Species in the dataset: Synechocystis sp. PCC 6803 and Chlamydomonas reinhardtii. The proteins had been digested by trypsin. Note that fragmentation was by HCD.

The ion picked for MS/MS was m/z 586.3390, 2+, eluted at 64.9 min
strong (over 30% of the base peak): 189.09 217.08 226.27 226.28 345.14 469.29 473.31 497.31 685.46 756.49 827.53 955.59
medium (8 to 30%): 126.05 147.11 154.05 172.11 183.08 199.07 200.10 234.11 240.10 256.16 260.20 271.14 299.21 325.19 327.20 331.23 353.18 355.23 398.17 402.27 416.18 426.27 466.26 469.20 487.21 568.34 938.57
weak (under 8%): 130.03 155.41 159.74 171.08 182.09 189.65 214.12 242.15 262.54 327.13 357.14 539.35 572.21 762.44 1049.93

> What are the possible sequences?
SEQAAVLAAAIK
How sure: 0.99

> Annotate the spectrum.
147.11  y1
260.20  y2
331.23  y3
402.27  y4
473.31  y5
685.46  y7
756.49  y8
827.53  y9
955.59  y10
217.08  b2
345.14  b3
416.18  b4
487.21  b5
938.57  y10-NH3
199.07  b2-H2O
327.13  b3-H2O
398.17  b4-H2O
469.20  b5-H2O
189.09  a2
172.11  int. QA-CO
200.10  int. QA
214.12  int. AAA
242.15  int. AAV
256.16  int. LAA
271.14  int. QAA
327.20  int. LAAA
355.23  int. AAVL

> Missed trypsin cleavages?
The peptide contains none.

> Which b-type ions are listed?
b2, b3, b4 and b5.

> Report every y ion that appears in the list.
y1, y2, y3, y4, y5, y7, y8, y9 and y10.

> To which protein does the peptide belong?
Uncharacterized protein (CHLRE_13g581600v5, A8HTX7, Chlamydomonas reinhardtii), residues 274 to 285.